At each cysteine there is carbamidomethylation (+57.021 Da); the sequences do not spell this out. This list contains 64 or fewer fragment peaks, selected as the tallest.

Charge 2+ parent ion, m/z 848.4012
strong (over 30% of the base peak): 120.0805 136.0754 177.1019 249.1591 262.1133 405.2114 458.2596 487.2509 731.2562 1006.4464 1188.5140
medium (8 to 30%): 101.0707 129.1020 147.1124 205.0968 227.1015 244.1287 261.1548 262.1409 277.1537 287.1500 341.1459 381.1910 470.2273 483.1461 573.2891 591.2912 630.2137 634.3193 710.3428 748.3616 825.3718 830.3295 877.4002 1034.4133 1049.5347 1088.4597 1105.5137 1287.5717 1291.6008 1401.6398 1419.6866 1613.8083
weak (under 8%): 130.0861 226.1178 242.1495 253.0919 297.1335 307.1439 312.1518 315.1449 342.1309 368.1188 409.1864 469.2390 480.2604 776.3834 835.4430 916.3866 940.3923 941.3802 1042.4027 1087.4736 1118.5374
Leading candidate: YIQWVEENFPENK - confident, 99%
Chemical formula: C79H110N18O24
Mass error: -3.6 ppm
Bonds covered: 10 of 12
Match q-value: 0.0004
Neutral mass: 1694.788 Da
Residues the ladder does not order: Y1-I2, P10-E11
What each peak is: 101.0707 = imm Q | 120.0805 = imm F | 129.1020 = y1-H2O | 130.0861 = y1-NH3 | 136.0754 = imm Y | 147.1124 = y1 | 227.1015 = internal PE | 242.1495 = internal IQ | 244.1287 = y2-NH3 | 249.1591 = a2 | 261.1548 = y2 | 277.1537 = b2 | 287.1500 = internal QW-CO | 315.1449 = internal QW | 341.1459 = internal PEN | 405.2114 = b3 | 469.2390 = y4-H2O | 470.2273 = y4-NH3 | 487.2509 = y4 | 591.2912 = b4 | 634.3193 = y5 | 748.3616 = y6 | 877.4002 = y7 | 1006.4464 = y8 | 1105.5137 = y9 | 1291.6008 = y10 | 1401.6398 = y11-H2O

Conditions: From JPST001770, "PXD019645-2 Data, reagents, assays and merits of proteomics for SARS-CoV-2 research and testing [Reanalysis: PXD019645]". Proteolysis was carried out with trypsin. Instrument of acquisition: Orbitrap Fusion Lumos.